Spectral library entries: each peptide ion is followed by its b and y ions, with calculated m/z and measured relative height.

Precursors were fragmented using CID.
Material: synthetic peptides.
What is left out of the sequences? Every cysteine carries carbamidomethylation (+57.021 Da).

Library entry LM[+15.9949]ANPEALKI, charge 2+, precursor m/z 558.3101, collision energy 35
m/z 260.197, intensità 38 y2
m/z 261.127, intensità 22 b2
m/z 332.164, intensità 7 b3
m/z 373.281, intensità 6 y3
m/z 392.732, intensità 12 y7++
m/z 428.250, intensità 3 y8++
m/z 444.318, intensità 10 y4
m/z 446.207, intensità 21 b4
m/z 492.763, intensità 40 b9++
m/z 501.768, intensità 19 y9++
m/z 543.260, intensità 2 b5
m/z 670.413, intensità 40 y6
m/z 672.302, intensità 8 b6
m/z 743.339, intensità 13 b7
m/z 784.456, intensità 14 y7
m/z 855.493, intensità 77 y8
m/z 856.423, intensità 100 b8
m/z 984.518, intensità 10 b9
m/z 1002.529, intensità 3 y9